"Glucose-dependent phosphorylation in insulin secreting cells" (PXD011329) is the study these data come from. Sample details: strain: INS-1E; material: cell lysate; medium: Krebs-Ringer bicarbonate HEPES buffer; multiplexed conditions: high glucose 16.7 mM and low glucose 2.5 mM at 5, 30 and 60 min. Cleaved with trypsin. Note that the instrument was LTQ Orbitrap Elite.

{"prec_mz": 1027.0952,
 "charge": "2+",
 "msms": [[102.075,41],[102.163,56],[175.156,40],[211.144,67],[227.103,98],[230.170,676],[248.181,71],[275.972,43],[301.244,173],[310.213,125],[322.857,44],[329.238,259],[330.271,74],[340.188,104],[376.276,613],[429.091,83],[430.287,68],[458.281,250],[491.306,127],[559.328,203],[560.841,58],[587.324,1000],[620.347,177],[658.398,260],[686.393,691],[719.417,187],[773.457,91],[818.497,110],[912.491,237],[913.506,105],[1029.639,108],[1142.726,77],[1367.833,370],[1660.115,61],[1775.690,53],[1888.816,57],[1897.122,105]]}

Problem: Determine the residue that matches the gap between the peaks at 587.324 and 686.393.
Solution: Spacing 99.069 -> valine (V), residue mass 99.068.

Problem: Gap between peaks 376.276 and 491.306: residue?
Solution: The gap comes to 115.030. The residue that fits is aspartate (D), residue mass 115.027.

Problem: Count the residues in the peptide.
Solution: The peptide is 14 residues long.

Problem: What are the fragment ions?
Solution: y1 at 376.276 | y2 at 491.306 | y3 at 620.347 | y4 at 719.417 | b1 at 329.238 | b2 at 458.281 | b3 at 587.324 | b4 at 686.393 | b6 at 912.491 | a1 at 301.244 | a2 at 430.287 | a3 at 559.328 | a4 at 658.398 | int(LP) at 211.144 | int(PE) at 227.103 | int(PLV) at 310.213 | int(PEL) at 340.188 | intact tag at 230.170

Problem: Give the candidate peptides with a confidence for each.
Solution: (+229.16)-VEEVPELPLVVEDK(+229.16) (0.99)